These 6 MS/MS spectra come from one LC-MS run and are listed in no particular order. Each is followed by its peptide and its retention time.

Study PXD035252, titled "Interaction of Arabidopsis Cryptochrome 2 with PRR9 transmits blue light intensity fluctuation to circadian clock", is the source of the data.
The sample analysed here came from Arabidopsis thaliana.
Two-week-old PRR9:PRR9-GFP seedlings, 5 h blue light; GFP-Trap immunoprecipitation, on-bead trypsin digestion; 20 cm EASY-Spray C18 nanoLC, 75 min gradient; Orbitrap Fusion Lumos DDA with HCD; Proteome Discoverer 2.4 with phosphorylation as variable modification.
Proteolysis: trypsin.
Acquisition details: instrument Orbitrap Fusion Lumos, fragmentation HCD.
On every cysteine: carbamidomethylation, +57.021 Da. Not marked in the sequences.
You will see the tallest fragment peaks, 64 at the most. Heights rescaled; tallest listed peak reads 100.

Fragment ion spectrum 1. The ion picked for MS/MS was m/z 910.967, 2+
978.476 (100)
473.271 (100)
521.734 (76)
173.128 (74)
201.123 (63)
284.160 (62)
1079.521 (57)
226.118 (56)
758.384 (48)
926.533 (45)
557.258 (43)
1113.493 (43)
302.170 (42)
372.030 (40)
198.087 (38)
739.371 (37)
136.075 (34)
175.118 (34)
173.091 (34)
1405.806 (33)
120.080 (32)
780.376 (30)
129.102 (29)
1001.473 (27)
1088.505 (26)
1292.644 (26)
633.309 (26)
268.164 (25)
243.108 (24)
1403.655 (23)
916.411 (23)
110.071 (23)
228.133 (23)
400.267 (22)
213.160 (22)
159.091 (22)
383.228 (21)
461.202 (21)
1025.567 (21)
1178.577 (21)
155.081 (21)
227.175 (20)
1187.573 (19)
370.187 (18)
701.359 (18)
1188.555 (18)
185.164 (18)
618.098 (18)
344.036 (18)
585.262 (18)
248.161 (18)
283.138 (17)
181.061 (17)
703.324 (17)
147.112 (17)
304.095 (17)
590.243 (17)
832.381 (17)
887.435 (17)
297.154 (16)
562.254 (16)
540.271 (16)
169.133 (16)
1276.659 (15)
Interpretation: SITVQNVTPTFDELEK [99%]
Ion assignments:
978.476 (100) <y(8)>
473.271 (100) <unknown>
521.734 (76) <unknown>
173.128 (74) <a(2)>
201.123 (63) <b(2)>
284.160 (62) <b(3)-H2O>
1079.521 (57) <y(9)>
226.118 (56) <unknown>
758.384 (48) <unknown>
926.533 (45) <unknown>
557.258 (43) <unknown>
1113.493 (43) <unknown>
302.170 (42) <b(3)>
372.030 (40) <unknown>
198.087 (38) <unknown>
739.371 (37) <unknown>
136.075 (34) <unknown>
175.118 (34) <unknown>
173.091 (34) <unknown>
1405.806 (33) <unknown>
120.080 (32) <imm. F>
780.376 (30) <y(6)>
129.102 (29) <y(1)-H2O>
1001.473 (27) <unknown>
1088.505 (26) <unknown>
1292.644 (26) <y(11)>
633.309 (26) <y(5)>
268.164 (25) <unknown>
243.108 (24) <unknown>
1403.655 (23) <y(12)-NH3>
916.411 (23) <unknown>
110.071 (23) <unknown>
228.133 (23) <unknown>
400.267 (22) <unknown>
213.160 (22) <unknown>
159.091 (22) <unknown>
383.228 (21) <b(4)-H2O>
461.202 (21) <int PTFD>
1025.567 (21) <unknown>
1178.577 (21) <y(10)>
155.081 (21) <unknown>
227.175 (20) <unknown>
1187.573 (19) <unknown>
370.187 (18) <unknown>
701.359 (18) <unknown>
1188.555 (18) <unknown>
185.164 (18) <unknown>
618.098 (18) <unknown>
344.036 (18) <unknown>
585.262 (18) <unknown>
248.161 (18) <unknown>
283.138 (17) <unknown>
181.061 (17) <unknown>
703.324 (17) <int PTFDEL>
147.112 (17) <y(1)>
304.095 (17) <unknown>
590.243 (17) <int PTFDE>
832.381 (17) <unknown>
887.435 (17) <unknown>
297.154 (16) <unknown>
562.254 (16) <unknown>
540.271 (16) <y(9)++>
169.133 (16) <unknown>
1276.659 (15) <unknown>
tR = 81.5 min

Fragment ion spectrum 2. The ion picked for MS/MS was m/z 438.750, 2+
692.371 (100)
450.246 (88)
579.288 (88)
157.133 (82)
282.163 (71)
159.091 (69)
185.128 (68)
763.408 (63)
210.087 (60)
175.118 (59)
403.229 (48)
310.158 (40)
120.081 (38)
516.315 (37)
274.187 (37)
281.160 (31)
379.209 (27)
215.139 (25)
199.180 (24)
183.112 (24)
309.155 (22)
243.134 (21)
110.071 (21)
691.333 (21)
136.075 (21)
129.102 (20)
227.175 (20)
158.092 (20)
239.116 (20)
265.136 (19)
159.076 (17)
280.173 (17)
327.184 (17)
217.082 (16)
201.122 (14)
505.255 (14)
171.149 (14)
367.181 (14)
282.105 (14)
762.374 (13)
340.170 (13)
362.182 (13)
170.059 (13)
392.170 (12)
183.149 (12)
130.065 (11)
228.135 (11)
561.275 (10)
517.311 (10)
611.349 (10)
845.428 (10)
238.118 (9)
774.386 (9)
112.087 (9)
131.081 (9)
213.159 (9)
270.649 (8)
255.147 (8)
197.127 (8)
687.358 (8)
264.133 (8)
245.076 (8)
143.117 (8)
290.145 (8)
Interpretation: LALEAGFR [99%]
Ion assignments:
692.371 (100) <y(6)>
450.246 (88) <y(4)>
579.288 (88) <y(5)>
157.133 (82) <a(2)>
282.163 (71) <unknown>
159.091 (69) <unknown>
185.128 (68) <b(2)>
763.408 (63) <y(7)>
210.087 (60) <unknown>
175.118 (59) <y(1)>
403.229 (48) <unknown>
310.158 (40) <unknown>
120.081 (38) <imm. F>
516.315 (37) <unknown>
274.187 (37) <unknown>
281.160 (31) <unknown>
379.209 (27) <y(3)>
215.139 (25) <unknown>
199.180 (24) <unknown>
183.112 (24) <unknown>
309.155 (22) <unknown>
243.134 (21) <unknown>
110.071 (21) <unknown>
691.333 (21) <unknown>
136.075 (21) <unknown>
129.102 (20) <unknown>
227.175 (20) <unknown>
158.092 (20) <y(1)-NH3>
239.116 (20) <unknown>
265.136 (19) <unknown>
159.076 (17) <unknown>
280.173 (17) <unknown>
327.184 (17) <unknown>
217.082 (16) <unknown>
201.122 (14) <unknown>
505.255 (14) <unknown>
171.149 (14) <unknown>
367.181 (14) <unknown>
282.105 (14) <unknown>
762.374 (13) <unknown>
340.170 (13) <unknown>
362.182 (13) <y(3)-NH3>
170.059 (13) <unknown>
392.170 (12) <unknown>
183.149 (12) <unknown>
130.065 (11) <unknown>
228.135 (11) <unknown>
561.275 (10) <y(5)-H2O>
517.311 (10) <unknown>
611.349 (10) <unknown>
845.428 (10) <unknown>
238.118 (9) <unknown>
774.386 (9) <unknown>
112.087 (9) <imm. R-NH3>
131.081 (9) <unknown>
213.159 (9) <unknown>
270.649 (8) <unknown>
255.147 (8) <unknown>
197.127 (8) <unknown>
687.358 (8) <unknown>
264.133 (8) <unknown>
245.076 (8) <unknown>
143.117 (8) <unknown>
290.145 (8) <y(5)++>
Probably co-isolated: IIDEASFHLDR [z=3] - 227.175 -> b(2), 403.229 -> y(3), 687.358 -> y(5), 774.386 -> y(6), 845.428 -> y(7)
tR = 64.2 min

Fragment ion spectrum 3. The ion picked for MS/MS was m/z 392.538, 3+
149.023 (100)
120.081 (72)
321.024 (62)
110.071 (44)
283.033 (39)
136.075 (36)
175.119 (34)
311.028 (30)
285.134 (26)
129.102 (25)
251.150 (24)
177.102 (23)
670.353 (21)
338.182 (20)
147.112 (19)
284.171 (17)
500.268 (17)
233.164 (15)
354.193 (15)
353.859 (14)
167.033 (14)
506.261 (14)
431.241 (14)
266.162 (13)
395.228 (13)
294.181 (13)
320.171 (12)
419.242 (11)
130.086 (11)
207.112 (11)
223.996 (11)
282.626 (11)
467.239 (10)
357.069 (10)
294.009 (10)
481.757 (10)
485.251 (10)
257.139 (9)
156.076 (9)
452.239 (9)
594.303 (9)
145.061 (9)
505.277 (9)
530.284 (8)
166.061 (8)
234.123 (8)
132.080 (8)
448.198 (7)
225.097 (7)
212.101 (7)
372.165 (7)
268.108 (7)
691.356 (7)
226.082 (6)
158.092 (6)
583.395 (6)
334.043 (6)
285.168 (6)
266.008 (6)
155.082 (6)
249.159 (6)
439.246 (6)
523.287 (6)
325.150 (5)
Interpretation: LHSFPYFHK [99%]
Ion assignments:
149.023 (100) <unknown>
120.081 (72) <imm. F>
321.024 (62) <unknown>
110.071 (44) <imm. H>
283.033 (39) <unknown>
136.075 (36) <imm. Y>
175.119 (34) <unknown>
311.028 (30) <unknown>
285.134 (26) <unknown>
129.102 (25) <y(1)-H2O>
251.150 (24) <b(2)>
177.102 (23) <unknown>
670.353 (21) <unknown>
338.182 (20) <b(3)>
147.112 (19) <y(1)>
284.171 (17) <y(2)>
500.268 (17) <unknown>
233.164 (15) <unknown>
354.193 (15) <unknown>
353.859 (14) <unknown>
167.033 (14) <unknown>
506.261 (14) <unknown>
431.241 (14) <y(3)>
266.162 (13) <y(2)-H2O>
395.228 (13) <unknown>
294.181 (13) <unknown>
320.171 (12) <b(3)-H2O>
419.242 (11) <unknown>
130.086 (11) <y(1)-NH3>
207.112 (11) <unknown>
223.996 (11) <unknown>
282.626 (11) <unknown>
467.239 (10) <b(4)-H2O>
357.069 (10) <unknown>
294.009 (10) <unknown>
481.757 (10) <unknown>
485.251 (10) <b(4)>
257.139 (9) <unknown>
156.076 (9) <unknown>
452.239 (9) <unknown>
594.303 (9) <y(4)>
145.061 (9) <unknown>
505.277 (9) <unknown>
530.284 (8) <unknown>
166.061 (8) <unknown>
234.123 (8) <b(4)-H2O++>
132.080 (8) <unknown>
448.198 (7) <int YFH>
225.097 (7) <unknown>
212.101 (7) <unknown>
372.165 (7) <int HSF>
268.108 (7) <unknown>
691.356 (7) <y(5)>
226.082 (6) <unknown>
158.092 (6) <unknown>
583.395 (6) <unknown>
334.043 (6) <unknown>
285.168 (6) <unknown>
266.008 (6) <unknown>
155.082 (6) <unknown>
249.159 (6) <unknown>
439.246 (6) <unknown>
523.287 (6) <unknown>
325.150 (5) <unknown>
tR = 52.5 min

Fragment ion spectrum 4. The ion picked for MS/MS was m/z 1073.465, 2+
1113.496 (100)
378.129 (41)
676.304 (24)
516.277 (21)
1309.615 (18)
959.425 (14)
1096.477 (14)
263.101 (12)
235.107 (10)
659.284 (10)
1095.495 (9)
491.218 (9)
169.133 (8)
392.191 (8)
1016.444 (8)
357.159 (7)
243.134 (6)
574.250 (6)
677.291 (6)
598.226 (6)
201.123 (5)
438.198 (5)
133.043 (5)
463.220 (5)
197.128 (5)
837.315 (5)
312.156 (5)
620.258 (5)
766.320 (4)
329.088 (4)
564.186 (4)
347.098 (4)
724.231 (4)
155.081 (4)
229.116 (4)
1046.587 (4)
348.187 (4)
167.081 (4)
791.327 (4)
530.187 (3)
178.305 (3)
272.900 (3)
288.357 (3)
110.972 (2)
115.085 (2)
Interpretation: DFDIEGCPVPGPADCPANSK [99%]
Ion assignments:
1113.496 (100) <y(11)>
378.129 (41) <b(3)>
676.304 (24) <y(6)>
516.277 (21) <y(5)>
1309.615 (18) <y(13)>
959.425 (14) <y(9)>
1096.477 (14) <y(11)-NH3>
263.101 (12) <b(2)>
235.107 (10) <a(2)>
659.284 (10) <y(6)-NH3>
1095.495 (9) <y(11)-H2O>
491.218 (9) <b(4)>
169.133 (8) <int PV-CO>
392.191 (8) <unknown>
1016.444 (8) <y(10)>
357.159 (7) <int CPV>
243.134 (6) <int IE>
574.250 (6) <unknown>
677.291 (6) <unknown>
598.226 (6) <int PGPADC>
201.123 (5) <int DI-CO>
438.198 (5) <int PGPAD>
133.043 (5) <imm. C(cam)>
463.220 (5) <a(4)>
197.128 (5) <int PV>
837.315 (5) <b(7)>
312.156 (5) <unknown>
620.258 (5) <b(5)>
766.320 (4) <unknown>
329.088 (4) <unknown>
564.186 (4) <unknown>
347.098 (4) <unknown>
724.231 (4) <unknown>
155.081 (4) <int PG>
229.116 (4) <int DI>
1046.587 (4) <unknown>
348.187 (4) <y(3)>
167.081 (4) <unknown>
791.327 (4) <y(7)>
530.187 (3) <unknown>
178.305 (3) <unknown>
272.900 (3) <unknown>
288.357 (3) <unknown>
110.972 (2) <unknown>
115.085 (2) <unknown>
tR = 73.4 min

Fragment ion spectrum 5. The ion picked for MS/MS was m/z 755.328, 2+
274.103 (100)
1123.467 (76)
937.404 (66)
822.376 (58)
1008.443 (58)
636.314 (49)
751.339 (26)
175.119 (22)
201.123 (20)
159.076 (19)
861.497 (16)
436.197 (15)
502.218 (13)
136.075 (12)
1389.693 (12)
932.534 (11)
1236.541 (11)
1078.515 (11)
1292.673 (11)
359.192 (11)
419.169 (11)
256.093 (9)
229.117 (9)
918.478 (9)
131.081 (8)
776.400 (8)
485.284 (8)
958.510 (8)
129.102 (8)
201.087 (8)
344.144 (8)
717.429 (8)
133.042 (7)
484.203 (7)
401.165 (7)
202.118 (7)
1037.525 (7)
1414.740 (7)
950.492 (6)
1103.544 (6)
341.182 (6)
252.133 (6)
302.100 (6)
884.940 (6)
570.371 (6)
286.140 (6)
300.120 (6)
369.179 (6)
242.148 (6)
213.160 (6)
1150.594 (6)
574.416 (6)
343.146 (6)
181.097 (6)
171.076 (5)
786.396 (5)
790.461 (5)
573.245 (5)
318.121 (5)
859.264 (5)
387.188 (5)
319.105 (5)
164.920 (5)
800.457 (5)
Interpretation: TGDLDADADSLTCR [99%]
Ion assignments:
274.103 (100) <b(3)>
1123.467 (76) <y(10)>
937.404 (66) <y(8)>
822.376 (58) <y(7)>
1008.443 (58) <y(9)>
636.314 (49) <y(5)>
751.339 (26) <y(6)>
175.119 (22) <y(1)>
201.123 (20) <int SL>
159.076 (19) <b(2)>
861.497 (16) <unknown>
436.197 (15) <y(3)>
502.218 (13) <b(5)>
136.075 (12) <unknown>
1389.693 (12) <unknown>
932.534 (11) <unknown>
1236.541 (11) <y(11)>
1078.515 (11) <unknown>
1292.673 (11) <unknown>
359.192 (11) <a(4)>
419.169 (11) <y(3)-NH3>
256.093 (9) <b(3)-H2O>
229.117 (9) <int DL>
918.478 (9) <unknown>
131.081 (8) <a(2)>
776.400 (8) <unknown>
485.284 (8) <unknown>
958.510 (8) <unknown>
129.102 (8) <unknown>
201.087 (8) <unknown>
344.144 (8) <int DLD>
717.429 (8) <unknown>
133.042 (7) <imm. C(cam)>
484.203 (7) <b(5)-H2O>
401.165 (7) <int GDLD>
202.118 (7) <unknown>
1037.525 (7) <unknown>
1414.740 (7) <unknown>
950.492 (6) <unknown>
1103.544 (6) <unknown>
341.182 (6) <unknown>
252.133 (6) <unknown>
302.100 (6) <int DAD>
884.940 (6) <unknown>
570.371 (6) <unknown>
286.140 (6) <int GDL>
300.120 (6) <unknown>
369.179 (6) <b(4)-H2O>
242.148 (6) <unknown>
213.160 (6) <unknown>
1150.594 (6) <unknown>
574.416 (6) <unknown>
343.146 (6) <unknown>
181.097 (6) <unknown>
171.076 (5) <unknown>
786.396 (5) <unknown>
790.461 (5) <unknown>
573.245 (5) <b(6)>
318.121 (5) <y(2)-NH3>
859.264 (5) <unknown>
387.188 (5) <b(4)>
319.105 (5) <unknown>
164.920 (5) <unknown>
800.457 (5) <unknown>
tR = 53.6 min

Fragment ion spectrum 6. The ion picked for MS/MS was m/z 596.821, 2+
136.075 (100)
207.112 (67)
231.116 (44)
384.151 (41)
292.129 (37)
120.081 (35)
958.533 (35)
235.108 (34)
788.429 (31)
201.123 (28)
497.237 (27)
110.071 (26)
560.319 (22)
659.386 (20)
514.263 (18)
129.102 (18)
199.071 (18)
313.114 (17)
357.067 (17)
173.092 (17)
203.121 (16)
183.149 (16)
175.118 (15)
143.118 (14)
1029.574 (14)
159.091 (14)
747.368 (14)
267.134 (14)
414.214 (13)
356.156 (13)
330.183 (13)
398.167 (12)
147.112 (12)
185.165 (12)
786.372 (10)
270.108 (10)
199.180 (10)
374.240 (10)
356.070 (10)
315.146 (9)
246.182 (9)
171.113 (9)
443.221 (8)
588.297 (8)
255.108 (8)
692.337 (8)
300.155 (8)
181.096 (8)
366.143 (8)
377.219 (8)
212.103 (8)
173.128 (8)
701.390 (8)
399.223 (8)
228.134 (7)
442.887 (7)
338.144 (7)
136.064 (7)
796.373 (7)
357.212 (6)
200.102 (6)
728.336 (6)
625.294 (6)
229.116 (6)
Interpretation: YAGIEVWQVK [99%]
Ion assignments:
136.075 (100) <imm. Y>
207.112 (67) <a(2)>
231.116 (44) <unknown>
384.151 (41) <unknown>
292.129 (37) <b(3)>
120.081 (35) <unknown>
958.533 (35) <y(8)>
235.108 (34) <b(2)>
788.429 (31) <y(6)>
201.123 (28) <unknown>
497.237 (27) <unknown>
110.071 (26) <unknown>
560.319 (22) <y(4)>
659.386 (20) <y(5)>
514.263 (18) <unknown>
129.102 (18) <y(1)-H2O>
199.071 (18) <unknown>
313.114 (17) <unknown>
357.067 (17) <unknown>
173.092 (17) <unknown>
203.121 (16) <unknown>
183.149 (16) <unknown>
175.118 (15) <unknown>
143.118 (14) <unknown>
1029.574 (14) <y(9)>
159.091 (14) <imm. W>
747.368 (14) <unknown>
267.134 (14) <unknown>
414.214 (13) <int VWQ>
356.156 (13) <unknown>
330.183 (13) <unknown>
398.167 (12) <unknown>
147.112 (12) <y(1)>
185.165 (12) <unknown>
786.372 (10) <unknown>
270.108 (10) <unknown>
199.180 (10) <unknown>
374.240 (10) <y(3)>
356.070 (10) <unknown>
315.146 (9) <unknown>
246.182 (9) <y(2)>
171.113 (9) <unknown>
443.221 (8) <unknown>
588.297 (8) <unknown>
255.108 (8) <unknown>
692.337 (8) <unknown>
300.155 (8) <int GIE>
181.096 (8) <unknown>
366.143 (8) <unknown>
377.219 (8) <unknown>
212.103 (8) <unknown>
173.128 (8) <unknown>
701.390 (8) <unknown>
399.223 (8) <int GIEV>
228.134 (7) <unknown>
442.887 (7) <unknown>
338.144 (7) <unknown>
136.064 (7) <unknown>
796.373 (7) <unknown>
357.212 (6) <y(3)-NH3>
200.102 (6) <unknown>
728.336 (6) <unknown>
625.294 (6) <unknown>
229.116 (6) <unknown>
tR = 79.9 min